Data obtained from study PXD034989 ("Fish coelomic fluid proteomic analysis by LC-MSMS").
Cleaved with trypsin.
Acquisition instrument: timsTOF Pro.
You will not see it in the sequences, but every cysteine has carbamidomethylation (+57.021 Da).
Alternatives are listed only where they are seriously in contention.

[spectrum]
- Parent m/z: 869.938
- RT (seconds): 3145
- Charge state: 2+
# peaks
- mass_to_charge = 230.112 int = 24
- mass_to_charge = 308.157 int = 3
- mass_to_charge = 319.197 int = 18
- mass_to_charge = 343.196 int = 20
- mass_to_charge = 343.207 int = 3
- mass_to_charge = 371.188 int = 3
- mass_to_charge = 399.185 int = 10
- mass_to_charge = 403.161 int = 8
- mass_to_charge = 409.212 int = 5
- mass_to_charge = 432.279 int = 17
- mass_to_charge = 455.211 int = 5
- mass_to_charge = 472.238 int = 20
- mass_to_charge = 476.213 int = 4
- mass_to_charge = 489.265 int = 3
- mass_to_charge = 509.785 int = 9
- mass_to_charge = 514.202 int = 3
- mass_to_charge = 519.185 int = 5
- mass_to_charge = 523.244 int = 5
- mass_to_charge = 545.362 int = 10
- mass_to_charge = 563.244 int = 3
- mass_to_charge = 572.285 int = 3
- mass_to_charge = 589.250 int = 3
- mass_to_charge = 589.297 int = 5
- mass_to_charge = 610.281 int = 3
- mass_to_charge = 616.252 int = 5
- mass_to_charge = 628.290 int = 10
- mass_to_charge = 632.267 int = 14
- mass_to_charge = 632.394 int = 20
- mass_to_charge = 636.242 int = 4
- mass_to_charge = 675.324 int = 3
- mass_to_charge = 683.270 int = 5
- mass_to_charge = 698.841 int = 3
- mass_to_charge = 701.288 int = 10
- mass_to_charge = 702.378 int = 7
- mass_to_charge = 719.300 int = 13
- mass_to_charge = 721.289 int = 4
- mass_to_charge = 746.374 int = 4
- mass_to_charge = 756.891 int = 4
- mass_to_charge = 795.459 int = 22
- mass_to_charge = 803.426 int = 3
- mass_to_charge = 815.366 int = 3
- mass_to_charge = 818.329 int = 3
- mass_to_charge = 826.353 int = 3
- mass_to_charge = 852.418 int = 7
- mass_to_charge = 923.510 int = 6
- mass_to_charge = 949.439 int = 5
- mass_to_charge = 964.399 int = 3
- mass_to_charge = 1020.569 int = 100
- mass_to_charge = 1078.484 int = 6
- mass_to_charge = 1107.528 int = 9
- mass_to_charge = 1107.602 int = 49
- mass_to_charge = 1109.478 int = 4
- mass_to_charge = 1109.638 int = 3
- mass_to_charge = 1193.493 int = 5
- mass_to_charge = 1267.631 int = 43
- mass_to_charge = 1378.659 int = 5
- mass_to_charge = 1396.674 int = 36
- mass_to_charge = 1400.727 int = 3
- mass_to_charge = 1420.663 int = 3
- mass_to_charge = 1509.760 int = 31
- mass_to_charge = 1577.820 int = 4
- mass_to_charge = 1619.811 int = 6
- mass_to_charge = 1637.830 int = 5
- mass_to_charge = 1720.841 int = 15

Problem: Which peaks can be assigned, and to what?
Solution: y3+ +TAK at 319.197, y4+ +I at 432.279, y5+ +L at 545.362, y6+ +S at 632.394, y7+ +Y at 795.459, y8+ +Q at 923.510, y9+ +P at 1020.569, y10+ +S at 1107.602, y11+ +C at 1267.631, y12+ +E at 1396.674, y12++ at 698.841, y13+ +I at 1509.760, y14+ +Q at 1637.830, b2+ +TQ at 230.112, b3+ +I at 343.196, b4+ +E at 472.238, b5+ +C at 632.267, b6+ +S at 719.300, b12+ at 1420.663, y12-H2O+ at 1378.659, y13-H2O++ at 746.374, y14-H2O+ at 1619.811, b4-NH3+ at 455.211, b6-H2O+ at 701.288, int QIE at 371.188, int IEC at 403.161, int SPQY at 476.213, int PQYSL at 589.297, int PQYSLI at 702.378

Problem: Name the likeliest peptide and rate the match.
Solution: TQIECSPQYSLITAK
Confidence: high, 99%

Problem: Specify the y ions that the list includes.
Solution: y3, y4, y5, y6, y7, y8, y9, y10, y11, y12, y13 and y14.

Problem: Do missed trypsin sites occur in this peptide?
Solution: Zero missed sites.

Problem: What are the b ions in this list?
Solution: b2, b3, b4, b5, b6 and b12.